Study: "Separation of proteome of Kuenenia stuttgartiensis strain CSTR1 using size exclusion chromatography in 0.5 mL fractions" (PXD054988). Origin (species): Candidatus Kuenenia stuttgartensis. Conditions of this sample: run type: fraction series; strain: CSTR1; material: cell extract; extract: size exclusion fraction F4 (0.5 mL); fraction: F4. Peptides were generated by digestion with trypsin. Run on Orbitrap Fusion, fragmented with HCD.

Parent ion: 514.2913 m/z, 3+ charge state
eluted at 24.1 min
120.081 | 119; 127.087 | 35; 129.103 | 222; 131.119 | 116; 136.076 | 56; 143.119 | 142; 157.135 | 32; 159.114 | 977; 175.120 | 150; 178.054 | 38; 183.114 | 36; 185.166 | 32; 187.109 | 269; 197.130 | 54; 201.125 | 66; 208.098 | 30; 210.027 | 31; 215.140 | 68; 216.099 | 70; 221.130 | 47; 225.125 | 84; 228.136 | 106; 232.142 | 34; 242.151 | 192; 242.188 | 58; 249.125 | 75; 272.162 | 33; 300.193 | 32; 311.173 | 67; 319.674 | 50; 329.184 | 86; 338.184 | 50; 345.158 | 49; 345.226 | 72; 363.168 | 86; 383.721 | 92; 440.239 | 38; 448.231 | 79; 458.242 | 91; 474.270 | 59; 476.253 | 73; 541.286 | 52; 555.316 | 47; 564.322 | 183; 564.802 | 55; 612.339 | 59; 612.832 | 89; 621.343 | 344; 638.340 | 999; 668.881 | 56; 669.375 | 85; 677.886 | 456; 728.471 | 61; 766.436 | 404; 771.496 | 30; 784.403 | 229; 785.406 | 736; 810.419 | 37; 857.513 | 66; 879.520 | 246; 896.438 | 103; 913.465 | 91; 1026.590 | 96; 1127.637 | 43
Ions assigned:
  175.120 y1 +R
  440.239 y4 +GAH
  541.286 y5 +T
  638.340 y6 +P
  319.674 y6^2
  766.436 y7 +K
  383.721 y7^2
  879.520 y8 +I
  1026.590 y9 +F
  1127.637 y10 +T
  564.322 y10^2
  621.343 y11^2 +N
  677.886 y12^2 +L
  187.109 b2 +SV
  300.193 b3 +L
  555.316 y10-18^2
  612.339 y11-18^2
  612.832 y11-17^2
  668.881 y12-18^2
  669.375 y12-17^2
  159.114 a2
  216.099 internal NT
  221.130 internal TF-28
  228.136 internal LN
  242.188 internal IK
  249.125 internal TF
  311.173 internal LNT-18
  329.184 internal LNT
  345.158 internal NTF-18
  363.168 internal NTF
  476.253 internal LNTF
  120.081 immonium F
Proposed peptides:
1. SVLNTFIKPTGAHR 99%
PTMs: none; Chemical formula: C69H113N21O19; Calculated monoisotopic mass: 1539.8522 Da; Observed mass: 1539.852 Da; Residues whose order the peaks leave open: S1-V2, G11-H13